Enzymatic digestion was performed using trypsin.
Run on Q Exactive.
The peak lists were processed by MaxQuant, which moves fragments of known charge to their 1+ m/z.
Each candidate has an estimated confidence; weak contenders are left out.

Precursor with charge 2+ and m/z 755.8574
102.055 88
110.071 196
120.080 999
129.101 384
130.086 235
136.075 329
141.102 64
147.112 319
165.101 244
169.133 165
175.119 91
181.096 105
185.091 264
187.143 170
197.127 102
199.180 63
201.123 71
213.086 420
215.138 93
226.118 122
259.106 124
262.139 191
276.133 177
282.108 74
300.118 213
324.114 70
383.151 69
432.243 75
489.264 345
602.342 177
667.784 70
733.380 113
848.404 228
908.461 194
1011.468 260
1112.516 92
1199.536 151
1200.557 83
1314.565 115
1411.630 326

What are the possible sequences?
VPDSTYDMIGGLDK (confidence 0.99)

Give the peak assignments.
129.101  y1-H2O
130.086  y1-NH3
136.075  imm. Y
147.112  y1
169.133  a2
185.091  internal PD-CO
197.127  b2
213.086  internal PD
262.139  y2
282.108  internal PDS-H2O
300.118  internal PDS
432.243  y4
489.264  y5
602.342  y6
733.380  y7
848.404  y8
1011.468  y9
1112.516  y10
1199.536  y11
1314.565  y12
1411.630  y13